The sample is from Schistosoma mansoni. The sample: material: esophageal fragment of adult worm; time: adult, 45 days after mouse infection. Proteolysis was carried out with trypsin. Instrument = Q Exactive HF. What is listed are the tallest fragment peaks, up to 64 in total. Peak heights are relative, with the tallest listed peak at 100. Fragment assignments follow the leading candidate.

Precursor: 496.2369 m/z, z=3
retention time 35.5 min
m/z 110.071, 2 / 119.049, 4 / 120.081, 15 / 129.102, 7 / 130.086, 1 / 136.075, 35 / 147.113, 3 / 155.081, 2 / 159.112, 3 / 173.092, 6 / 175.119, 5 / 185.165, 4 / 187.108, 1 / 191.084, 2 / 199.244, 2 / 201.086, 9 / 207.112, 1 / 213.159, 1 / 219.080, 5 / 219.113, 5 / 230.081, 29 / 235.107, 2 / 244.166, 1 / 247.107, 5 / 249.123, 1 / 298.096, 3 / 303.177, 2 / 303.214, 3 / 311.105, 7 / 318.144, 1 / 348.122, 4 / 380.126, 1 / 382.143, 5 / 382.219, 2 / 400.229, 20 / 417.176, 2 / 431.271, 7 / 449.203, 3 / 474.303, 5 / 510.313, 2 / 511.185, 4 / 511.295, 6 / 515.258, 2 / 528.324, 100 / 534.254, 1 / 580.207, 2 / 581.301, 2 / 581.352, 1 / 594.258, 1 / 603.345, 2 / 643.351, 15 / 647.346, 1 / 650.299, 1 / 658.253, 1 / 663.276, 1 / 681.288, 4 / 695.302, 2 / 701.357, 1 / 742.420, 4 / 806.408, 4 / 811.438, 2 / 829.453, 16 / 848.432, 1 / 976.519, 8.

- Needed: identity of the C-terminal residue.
  It is lysine (K).

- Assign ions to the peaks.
  y4 528.32, Y immonium 136.08, y7 829.45, F immonium 120.08, y5 643.35, internal-AE 201.09, y8 976.52, y3 431.27, y1-H2O 129.10, b2 311.11, y4-NH3 511.30, internal-AE-CO 173.09, b3 382.14, internal-M[+15.9949]A 219.08, b2-CH4SO 247.11, y6 742.42, internal-M[+15.9949]AE 348.12, b4 511.19, b6-CH4SO 681.29, internal-SV-CO 159.11, y2 303.21, y1 147.11, internal-FSVD 449.20, internal-M[+15.9949]A-CO 191.08, internal-FS 235.11, y4-H2O 510.31, y7-H2O 811.44, internal-PQR 382.22, b5 658.25, internal-FS-CO 207.11, internal-SV 187.11, b3-CH4SO 318.14, y1-NH3 130.09, b5-CH4SO 594.26

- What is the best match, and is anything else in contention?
  YM[+15.9949]AEFSVDPQRK
Certainty: 0.99

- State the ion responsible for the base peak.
  m/z: 528.324 | Ion: y4 | Description: the last 4 residues (PQRK), charge 1+

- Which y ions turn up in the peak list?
  y1, y2, y3, y4, y5, y6, y7 and y8.

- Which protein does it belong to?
  14-3-3 epsilon (Q9U491), residues 131 to 142.